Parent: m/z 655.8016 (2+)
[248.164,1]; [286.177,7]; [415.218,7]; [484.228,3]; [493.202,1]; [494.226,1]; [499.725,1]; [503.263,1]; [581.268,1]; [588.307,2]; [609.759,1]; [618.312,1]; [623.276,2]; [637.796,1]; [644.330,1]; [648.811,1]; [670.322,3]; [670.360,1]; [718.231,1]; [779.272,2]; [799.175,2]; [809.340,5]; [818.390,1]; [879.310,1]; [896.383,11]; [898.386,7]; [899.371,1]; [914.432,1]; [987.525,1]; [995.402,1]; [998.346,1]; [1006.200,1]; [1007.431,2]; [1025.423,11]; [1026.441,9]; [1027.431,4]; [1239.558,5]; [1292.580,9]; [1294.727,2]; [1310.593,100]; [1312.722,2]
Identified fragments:
- 248.16: y2
- 286.18: b2
- 415.22: b3
- 494.23: y4
- 623.28: y5
- 670.32: b5-H2O
- 809.34: y6
- 896.38: y7
- 1007.43: y8-H2O
- 1025.42: y8
- 1239.56: y9
- 1310.59: precursor
Sequence: AK[hydroxyisobutyryl]ESWEMDTK (probable, 90%)
Chemical formula: C56H87N13O21S; Error: +2.0 ppm; Matched intensity: 71%; Source protein: Peptidyl-prolyl cis-trans isomerase FKBP5 (Fkbp5, Q64378); Protein positions: 253-262; Species: Mus musculus; Precursor neutral mass: 1309.589 Da; Residues the ladder does not order: M7-D8, T9-K10

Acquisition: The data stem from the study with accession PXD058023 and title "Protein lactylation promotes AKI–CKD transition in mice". Sample species: Mus musculus. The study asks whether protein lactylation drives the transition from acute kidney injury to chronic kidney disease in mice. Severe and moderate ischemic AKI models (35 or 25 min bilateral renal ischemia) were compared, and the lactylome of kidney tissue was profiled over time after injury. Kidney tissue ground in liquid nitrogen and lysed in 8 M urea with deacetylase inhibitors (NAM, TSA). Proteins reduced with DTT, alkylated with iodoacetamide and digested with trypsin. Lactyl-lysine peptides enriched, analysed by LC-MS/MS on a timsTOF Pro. The sample: material: kidney. Proteolytic enzyme: trypsin. Note that the instrument was timsTOF Pro. These are deconvoluted peaks, so an ion of higher charge, the precursor included, can appear at its 1+ m/z.